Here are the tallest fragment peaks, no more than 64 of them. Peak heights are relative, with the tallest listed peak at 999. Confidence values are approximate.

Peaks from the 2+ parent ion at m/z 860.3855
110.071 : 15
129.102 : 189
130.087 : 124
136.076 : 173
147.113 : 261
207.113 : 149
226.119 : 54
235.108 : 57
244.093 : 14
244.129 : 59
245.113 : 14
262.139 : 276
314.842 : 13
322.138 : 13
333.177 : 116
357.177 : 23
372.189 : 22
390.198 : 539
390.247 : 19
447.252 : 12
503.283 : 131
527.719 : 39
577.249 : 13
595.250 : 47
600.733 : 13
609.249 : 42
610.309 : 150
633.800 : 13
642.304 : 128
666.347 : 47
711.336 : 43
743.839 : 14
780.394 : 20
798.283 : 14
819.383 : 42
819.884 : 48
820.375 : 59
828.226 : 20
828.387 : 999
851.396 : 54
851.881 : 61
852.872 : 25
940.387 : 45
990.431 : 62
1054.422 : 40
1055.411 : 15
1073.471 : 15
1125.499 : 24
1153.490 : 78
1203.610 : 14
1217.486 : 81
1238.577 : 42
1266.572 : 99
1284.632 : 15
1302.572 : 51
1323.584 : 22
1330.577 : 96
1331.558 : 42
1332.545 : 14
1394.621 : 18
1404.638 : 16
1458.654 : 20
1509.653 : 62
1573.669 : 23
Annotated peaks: 147.113 [y1 +K], 262.139 [y2 +D], 333.177 [y3 +A], 390.198 [y4 +G], 503.283 [y5 +I], 666.347 [y6 +Y], 780.394 [y7 +N], 642.304 [y11^2+], 235.108 [b2 +AY], 322.138 [b3 +S], 940.387 [b8], 1054.422 [b9 +N], 527.719 [b9^2+], 1217.486 [b10 +Y], 609.249 [b10^2+], 1330.577 [b11 +I], 1458.654 [b13 +GA], 1573.669 [b14 +D], 129.102 [y1-H2O], 130.087 [y1-NH3], 244.129 [y2-H2O], 245.113 [y2-NH3], 372.189 [y4-H2O], 1266.572 [y11-NH3], 610.309 [y11-CH4SO^2+], 633.800 [y11-NH3^2+], 990.431 [b9-CH4SO], 1153.490 [b10-CH4SO], 600.733 [b10-NH3^2+], 1509.653 [b14-CH4SO], 207.113 [a2], 1302.572 [a11], 828.387 [prec-CH4SO^2+], 851.396 [prec-H2O^2+], 851.881 [prec-NH3^2+], 244.093 [internal-GAD], 357.177 [internal-IGAD], 136.076 [imm Y]
Likeliest peptide: AYSDM[+15.9949]REANYIGADK [firm]
Modifications: oxidation on M5; Chemical formula: C72H110N20O27S; Monoisotopic mass: 1718.7570 Da; Matched intensity: 87%; Bond coverage: 10 of 14; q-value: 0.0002; Neutral mass: 1718.756 Da; Residues whose order the peaks leave open: A1-Y2, M5-A8

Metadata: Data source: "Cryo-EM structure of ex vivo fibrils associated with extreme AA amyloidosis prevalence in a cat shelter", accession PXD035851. Species: Felis catus. AA amyloid fibrils were extracted post-mortem from the kidney of a domestic short hair cat that died of renal failure in a shelter with high AA amyloidosis prevalence. The fibril extract was analysed by cryo-EM for structure and by LC-MS/MS to identify the fibril protein (serum amyloid A). There is a single proteomics run and no comparison groups. The sample: strain: domestic short hair; material: kidney; health: AA amyloidosis with renal failure; setting: animal shelter. The peptides come from proteins digested with trypsin. MS instrument: Q Exactive | fragmentation: HCD.